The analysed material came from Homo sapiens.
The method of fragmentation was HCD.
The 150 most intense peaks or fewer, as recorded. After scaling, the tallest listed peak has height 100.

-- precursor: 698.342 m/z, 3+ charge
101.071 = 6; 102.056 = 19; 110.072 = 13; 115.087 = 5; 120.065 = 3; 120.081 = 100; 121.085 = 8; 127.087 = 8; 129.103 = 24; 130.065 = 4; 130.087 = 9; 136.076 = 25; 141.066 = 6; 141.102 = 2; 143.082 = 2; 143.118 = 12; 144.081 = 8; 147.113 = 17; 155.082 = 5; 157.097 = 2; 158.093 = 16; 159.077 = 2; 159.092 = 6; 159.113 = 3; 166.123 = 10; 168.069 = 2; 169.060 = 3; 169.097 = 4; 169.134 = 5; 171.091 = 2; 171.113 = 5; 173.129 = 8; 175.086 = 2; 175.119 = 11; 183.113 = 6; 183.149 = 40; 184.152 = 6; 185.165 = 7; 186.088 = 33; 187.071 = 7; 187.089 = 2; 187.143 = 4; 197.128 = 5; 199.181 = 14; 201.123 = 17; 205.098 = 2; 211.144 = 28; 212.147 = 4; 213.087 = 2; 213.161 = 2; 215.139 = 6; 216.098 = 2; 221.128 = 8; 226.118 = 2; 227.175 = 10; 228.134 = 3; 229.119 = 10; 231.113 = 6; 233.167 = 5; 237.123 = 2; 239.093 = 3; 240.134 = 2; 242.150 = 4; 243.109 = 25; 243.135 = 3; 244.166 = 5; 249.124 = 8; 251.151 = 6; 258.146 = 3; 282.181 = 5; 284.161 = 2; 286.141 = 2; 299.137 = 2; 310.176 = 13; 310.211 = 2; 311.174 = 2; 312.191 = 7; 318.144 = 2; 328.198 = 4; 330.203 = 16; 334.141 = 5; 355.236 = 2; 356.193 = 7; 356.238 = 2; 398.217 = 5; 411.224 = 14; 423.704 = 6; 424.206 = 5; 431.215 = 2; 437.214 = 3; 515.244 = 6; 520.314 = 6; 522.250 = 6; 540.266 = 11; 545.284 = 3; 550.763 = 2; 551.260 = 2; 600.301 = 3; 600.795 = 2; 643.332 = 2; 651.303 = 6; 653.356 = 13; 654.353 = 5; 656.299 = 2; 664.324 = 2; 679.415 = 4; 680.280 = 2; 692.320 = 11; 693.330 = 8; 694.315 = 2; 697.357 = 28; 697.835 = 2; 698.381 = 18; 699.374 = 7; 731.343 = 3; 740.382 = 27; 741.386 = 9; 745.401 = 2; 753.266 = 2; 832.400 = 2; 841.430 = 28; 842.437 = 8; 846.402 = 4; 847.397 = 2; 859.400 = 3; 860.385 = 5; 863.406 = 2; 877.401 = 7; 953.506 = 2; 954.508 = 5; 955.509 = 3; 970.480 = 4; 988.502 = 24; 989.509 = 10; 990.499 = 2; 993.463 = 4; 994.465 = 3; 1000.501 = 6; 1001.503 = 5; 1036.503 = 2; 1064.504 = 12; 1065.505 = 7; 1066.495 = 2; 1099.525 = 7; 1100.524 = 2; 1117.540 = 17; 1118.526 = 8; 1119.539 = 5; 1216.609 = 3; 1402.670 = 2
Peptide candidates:
1. NAGISTFGEVEFTSLETYK | 99%
Elemental formula: C94H141N21O33
Calculated monoisotopic mass: 2092.0001 Da
Intensity explained: 56%
Backbone bonds with an ion: 14 of 18
Taxon: Homo sapiens
Observed mass: 2092.004 Da
Residues the ladder does not order: N1-A2, S5-F7, G8-E9
Matched peaks: 120.081 -> F immonium, 186.088 -> b2, 841.430 -> y7, 740.382 -> y6, 136.076 -> Y immonium, 243.109 -> b3, 988.502 -> y8, 129.103 -> y1-H2O, 102.056 -> E immonium, 201.123 -> internal-IS, 1117.540 -> y9, 147.113 -> y1, 158.093 -> a2, 411.224 -> y3, 310.176 -> y2, 653.356 -> y5, 143.118 -> internal-GI-CO, 540.266 -> y4, 989.509 -> y8+i, 229.119 -> internal-EV, 741.386 -> y6+i, 130.087 -> y1-NH3, 221.128 -> internal-TF-CO, 173.129 -> internal-IS-CO, 842.437 -> y7+i, 249.124 -> internal-TF, 121.085 -> F immonium+i, 1099.525 -> y9-H2O, 356.193 -> b4, 187.071 -> internal-GE, 877.401 -> b9, 231.113 -> internal-TF-H2O, 183.113 -> internal-IS-H2O, 215.139 -> internal-LE-CO, 522.250 -> y4-H2O, 654.353 -> y5+i, 171.113 -> internal-GI, 334.141 -> internal-FGE, 860.385 -> b9-NH3, 970.480 -> y8-H2O, 242.150 -> internal-AGI, 328.198 -> a4, 243.135 -> internal-LE, 1216.609 -> y10, 859.400 -> b9-H2O, 169.060 -> b2-NH3, 258.146 -> internal-GIS, 600.301 -> y10-NH3(2+), 731.343 -> b8-NH3, 286.141 -> internal-GEV, 1402.670 -> y12, 431.215 -> internal-TSLE, 1100.524 -> y9-H2O+i, 550.763 -> y9-NH3(2+), 205.098 -> internal-FG, 159.077 -> internal-GE-CO, 551.260 -> y9-NH3(2+)+i, 240.134 -> internal-GIS-H2O, 187.089 -> b2+i, 664.324 -> y11-H2O(2+)